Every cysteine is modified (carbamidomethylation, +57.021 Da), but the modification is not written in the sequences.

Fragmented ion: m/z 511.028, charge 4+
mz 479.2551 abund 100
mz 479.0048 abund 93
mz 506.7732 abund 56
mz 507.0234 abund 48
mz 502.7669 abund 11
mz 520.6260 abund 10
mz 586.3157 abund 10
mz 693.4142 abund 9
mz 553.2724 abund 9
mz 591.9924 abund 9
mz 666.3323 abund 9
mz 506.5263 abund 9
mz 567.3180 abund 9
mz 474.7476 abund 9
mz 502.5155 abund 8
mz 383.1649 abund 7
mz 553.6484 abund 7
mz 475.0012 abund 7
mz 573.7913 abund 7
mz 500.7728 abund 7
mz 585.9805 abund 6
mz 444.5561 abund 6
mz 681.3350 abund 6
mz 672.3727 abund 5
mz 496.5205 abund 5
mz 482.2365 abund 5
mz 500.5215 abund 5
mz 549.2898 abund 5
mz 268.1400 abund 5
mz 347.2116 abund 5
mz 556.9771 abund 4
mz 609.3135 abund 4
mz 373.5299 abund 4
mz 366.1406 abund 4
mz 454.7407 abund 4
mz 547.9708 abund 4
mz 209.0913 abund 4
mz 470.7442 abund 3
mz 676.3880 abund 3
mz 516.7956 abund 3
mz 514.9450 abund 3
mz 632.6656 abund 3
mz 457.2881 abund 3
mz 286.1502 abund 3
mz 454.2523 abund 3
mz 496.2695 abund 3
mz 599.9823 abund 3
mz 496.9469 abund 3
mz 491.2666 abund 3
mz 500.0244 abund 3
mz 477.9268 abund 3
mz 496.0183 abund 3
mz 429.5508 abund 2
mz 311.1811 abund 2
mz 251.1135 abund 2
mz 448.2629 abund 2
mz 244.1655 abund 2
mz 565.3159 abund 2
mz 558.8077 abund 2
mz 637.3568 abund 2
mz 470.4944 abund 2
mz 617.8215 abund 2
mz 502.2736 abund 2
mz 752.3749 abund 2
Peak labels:
  244.1655 y2
  457.2881 y4
  448.2629 y8^2
  516.7956 y9^2
  567.3180 y10^2
  496.9469 y13^3
  520.6260 y14^3
  553.6484 y15^3
  591.9924 y16^3
  268.1400 b2
  383.1649 b3
  482.2365 b4
  553.2724 b5
  681.3350 b6
  752.3749 b7
  454.7407 b8^2
  573.7913 b10^2
  609.3135 b11^2
  666.3323 b12^2
  444.5561 b12^3
  599.9823 b16^3
  693.4142 y6-17
  347.2116 y6-17^2
  558.8077 y10-17^2
  672.3727 y12-17^2
  251.1135 b2-17
  366.1406 b3-17
  506.5263 precursor-18^4
  506.7732 precursor-17^4
  311.1811 PRG internal
  507.0234 precursor-17^4 M+1
Assignment: (-17.03)-QRDVAQARTHANPRGRPK (0.99)
Modified residues: cyclisation to pyroglutamate on the N-terminus
Molecular formula: C84H141N35O25
Calculated monoisotopic mass: 2040.0838 Da
Backbone bonds with an ion: 13 of 17
From protein: Apoptotic chromatin condensation inducer in the nucleus (ACIN1, Q9UKV3)
Location: 611-628
Neutral mass: 2040.083 Da

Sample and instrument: Material from Homo sapiens was analysed. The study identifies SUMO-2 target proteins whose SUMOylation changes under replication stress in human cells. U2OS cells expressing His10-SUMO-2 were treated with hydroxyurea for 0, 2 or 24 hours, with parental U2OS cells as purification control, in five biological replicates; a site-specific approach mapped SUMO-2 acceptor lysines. Sample conditions: strain: U2OS; treatment: hydroxyurea; time: 24 h; extract: His10-SUMO-2 conjugate purification (denaturing). Proteins were cut into peptides with trypsin. Spectra were acquired by HCD fragmentation.